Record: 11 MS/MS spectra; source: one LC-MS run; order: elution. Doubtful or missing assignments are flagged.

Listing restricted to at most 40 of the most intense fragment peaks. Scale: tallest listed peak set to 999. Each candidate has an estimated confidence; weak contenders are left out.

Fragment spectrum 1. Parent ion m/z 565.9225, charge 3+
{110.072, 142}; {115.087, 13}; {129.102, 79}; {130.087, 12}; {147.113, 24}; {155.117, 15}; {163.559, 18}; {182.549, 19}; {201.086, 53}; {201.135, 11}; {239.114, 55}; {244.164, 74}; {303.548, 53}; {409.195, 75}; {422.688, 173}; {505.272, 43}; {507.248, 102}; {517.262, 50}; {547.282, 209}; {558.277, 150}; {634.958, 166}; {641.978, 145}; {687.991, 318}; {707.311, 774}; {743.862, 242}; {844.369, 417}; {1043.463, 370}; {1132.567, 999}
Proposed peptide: HTGDLEGAAHC(+57.02)AETAR
Confidence in the match: 90%
Peak identities: immonium H 110.072, internal AE 201.086, b2 239.114, y7^2+ 422.688, y5 547.282, y6 707.311, y7 844.369, y10 1043.463

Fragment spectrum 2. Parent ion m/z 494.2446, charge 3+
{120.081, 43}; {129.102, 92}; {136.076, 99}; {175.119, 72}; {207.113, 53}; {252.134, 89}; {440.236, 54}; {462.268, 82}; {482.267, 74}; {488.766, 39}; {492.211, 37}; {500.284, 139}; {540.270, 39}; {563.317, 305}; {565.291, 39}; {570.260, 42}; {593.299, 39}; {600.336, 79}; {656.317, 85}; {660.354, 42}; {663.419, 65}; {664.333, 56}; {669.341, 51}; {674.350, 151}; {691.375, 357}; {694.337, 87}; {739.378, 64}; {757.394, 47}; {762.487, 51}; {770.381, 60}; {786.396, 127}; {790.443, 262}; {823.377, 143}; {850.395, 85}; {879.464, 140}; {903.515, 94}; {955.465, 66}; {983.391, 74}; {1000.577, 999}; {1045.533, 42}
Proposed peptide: KNASVMGEAM(+15.99)EAVK
Confidence in the match: 90%
Peak identities: y1-H2O 129.102, b5-H2O 482.267, b5 500.284, y5 593.299, y6-CH4SO 600.336, y6 664.333, y8-CH4SO 786.396, y8 850.395

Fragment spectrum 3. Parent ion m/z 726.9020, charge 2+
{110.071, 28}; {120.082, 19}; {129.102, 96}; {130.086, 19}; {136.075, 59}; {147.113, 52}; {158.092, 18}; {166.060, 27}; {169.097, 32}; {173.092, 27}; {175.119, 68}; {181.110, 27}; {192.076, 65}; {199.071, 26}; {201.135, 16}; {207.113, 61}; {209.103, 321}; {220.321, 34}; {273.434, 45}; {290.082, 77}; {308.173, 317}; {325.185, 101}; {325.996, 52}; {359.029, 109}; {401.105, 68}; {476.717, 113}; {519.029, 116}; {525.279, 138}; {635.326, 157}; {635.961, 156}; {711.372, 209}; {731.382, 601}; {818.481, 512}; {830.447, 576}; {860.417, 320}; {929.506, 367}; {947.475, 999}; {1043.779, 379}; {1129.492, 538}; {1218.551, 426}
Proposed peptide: AHVAAGGAPVQVFTK
Confidence in the match: 90%
Peak identities: immonium H 110.071, immonium F 120.082, y1-H2O 129.102, y1-NH3 130.086, y1 147.113, a2 181.110, b2 209.103, b3 308.173, internal PVQ 325.185, b8 635.326, y7 818.481, y9-NH3 929.506

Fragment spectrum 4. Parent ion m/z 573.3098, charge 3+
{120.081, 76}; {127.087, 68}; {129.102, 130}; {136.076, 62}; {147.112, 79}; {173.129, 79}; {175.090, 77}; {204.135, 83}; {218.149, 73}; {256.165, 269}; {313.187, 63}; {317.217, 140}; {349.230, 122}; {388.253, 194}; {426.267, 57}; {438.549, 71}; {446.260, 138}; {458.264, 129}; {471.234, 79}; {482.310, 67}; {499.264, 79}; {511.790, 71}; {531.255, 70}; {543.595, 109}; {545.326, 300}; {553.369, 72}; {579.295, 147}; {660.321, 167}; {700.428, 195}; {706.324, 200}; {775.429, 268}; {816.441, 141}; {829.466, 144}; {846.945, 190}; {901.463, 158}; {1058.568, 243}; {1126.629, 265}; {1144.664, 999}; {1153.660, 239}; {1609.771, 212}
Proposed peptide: AMTDKIANAGTVVVEAK
Confidence in the match: 90%
Peak identities: y1-H2O 129.102, y1 147.112, a2 175.090, y2 218.149, y4 446.260, y5 545.326, y12-H2O 1153.660

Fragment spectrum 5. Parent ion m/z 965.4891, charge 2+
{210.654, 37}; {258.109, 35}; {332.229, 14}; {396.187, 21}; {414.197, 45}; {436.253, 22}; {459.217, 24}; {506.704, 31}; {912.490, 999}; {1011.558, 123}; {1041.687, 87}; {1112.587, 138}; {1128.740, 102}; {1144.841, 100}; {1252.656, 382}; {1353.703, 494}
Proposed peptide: AADVGVTGM(+15.99)TVPTASNPLGR
Confidence in the match: 90%
Peak identities: b3 258.109, b5-H2O 396.187, b5 414.197, y9 912.490, y10 1011.558, y11 1112.587, y13-CH4SO 1252.656, y14-CH4SO 1353.703

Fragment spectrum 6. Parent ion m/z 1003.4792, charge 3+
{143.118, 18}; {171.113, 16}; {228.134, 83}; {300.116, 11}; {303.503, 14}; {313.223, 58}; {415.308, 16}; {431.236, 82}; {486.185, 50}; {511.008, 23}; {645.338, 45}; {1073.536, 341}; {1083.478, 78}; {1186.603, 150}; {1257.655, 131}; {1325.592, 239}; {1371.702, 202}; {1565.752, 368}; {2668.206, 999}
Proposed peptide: AVGLPSDADMGNSEVGHNALGSGQVVDQGAR
Confidence in the match: 90%
Peak identities: a2 143.118, b2 171.113, b3 228.134, y4 431.236, internal PSDAD 486.185, y6 645.338, y11 1073.536, y13 1257.655, y27-H2O^2+ 1325.592, y14 1371.702, y27 2668.206

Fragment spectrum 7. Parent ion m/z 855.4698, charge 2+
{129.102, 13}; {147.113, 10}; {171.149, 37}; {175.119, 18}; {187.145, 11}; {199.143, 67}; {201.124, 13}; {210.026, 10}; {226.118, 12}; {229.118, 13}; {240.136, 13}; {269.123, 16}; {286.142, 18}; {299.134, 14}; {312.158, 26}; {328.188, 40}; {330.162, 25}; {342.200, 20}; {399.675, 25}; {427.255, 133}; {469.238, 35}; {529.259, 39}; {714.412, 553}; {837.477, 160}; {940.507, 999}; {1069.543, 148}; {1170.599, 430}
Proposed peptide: VVIDITEPEPGNTVVK
Confidence in the match: 90%
Peak identities: y1-H2O 129.102, y1 147.113, a2 171.149, b2 199.143, internal TV 201.124, internal ID 229.118, internal PGN 269.123, internal VID 328.188, internal IDI 342.200, b4 427.255, internal PGNTV 469.238, y7 714.412, y9 940.507, y10 1069.543, y11 1170.599

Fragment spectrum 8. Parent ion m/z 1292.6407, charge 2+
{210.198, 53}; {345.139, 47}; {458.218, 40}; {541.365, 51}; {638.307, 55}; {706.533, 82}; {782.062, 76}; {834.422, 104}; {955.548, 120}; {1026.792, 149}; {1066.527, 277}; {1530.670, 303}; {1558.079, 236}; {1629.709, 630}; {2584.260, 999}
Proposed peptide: (-17.03)-QTDRPAVSIDGYEDVPTSEPALLK
Confidence in the match: 60%
Peak identities: y5 541.365, y9 955.548, b10 1066.527, b14 1530.670, b15 1629.709, precursor 2584.260

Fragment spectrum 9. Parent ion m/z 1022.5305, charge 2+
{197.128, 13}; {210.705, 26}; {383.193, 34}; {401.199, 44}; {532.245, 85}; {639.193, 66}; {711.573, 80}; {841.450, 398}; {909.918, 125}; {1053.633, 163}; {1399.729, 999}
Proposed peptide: MTELGIPVFNTPGANANAVK
Confidence in the match: 60%
Peak identities: internal PV 197.128, b5 532.245, b8 841.450, y14 1399.729

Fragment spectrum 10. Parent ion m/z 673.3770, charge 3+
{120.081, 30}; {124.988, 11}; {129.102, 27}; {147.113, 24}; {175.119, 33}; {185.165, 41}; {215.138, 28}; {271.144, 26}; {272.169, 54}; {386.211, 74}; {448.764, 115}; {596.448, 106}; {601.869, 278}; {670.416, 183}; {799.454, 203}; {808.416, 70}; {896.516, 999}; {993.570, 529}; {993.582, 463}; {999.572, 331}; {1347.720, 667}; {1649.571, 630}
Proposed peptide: VLLTLEDGPSPPEVVTVPR
Confidence in the match: 90%
Peak identities: y1 175.119, a2 185.165, internal LT 215.138, y2 272.169, y8^2+ 448.764, y6 670.416, y7 799.454, y8 896.516, y9 993.570

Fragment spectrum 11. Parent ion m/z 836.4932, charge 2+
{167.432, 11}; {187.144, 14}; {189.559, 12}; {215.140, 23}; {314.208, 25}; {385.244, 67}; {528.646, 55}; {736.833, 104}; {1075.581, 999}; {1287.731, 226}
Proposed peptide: TLVAVLPAYLNALTGR
Confidence in the match: 90%
Peak identities: a2 187.144, b2 215.140, b3 314.208, b4 385.244, y10 1075.581, y12 1287.731

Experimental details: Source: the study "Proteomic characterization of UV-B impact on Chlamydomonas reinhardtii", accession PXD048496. The analysed material came from Chlamydomonas reinhardtii. The study examines how UV-B exposure changes the proteome of the green alga Chlamydomonas reinhardtii, with attention to photoprotection and light-harvesting complex proteins. Cells were exposed to UV-B or kept under a UV-B-blocking filter, both under dim white light, for 16 h, in three biological replicates each. Recorded for this sample: material: cells, membrane-enriched pellet; treatment: UV-B; time: 16 h; medium: High Salt Medium. The proteins underwent trypsin digestion. Measured on Q Exactive HF.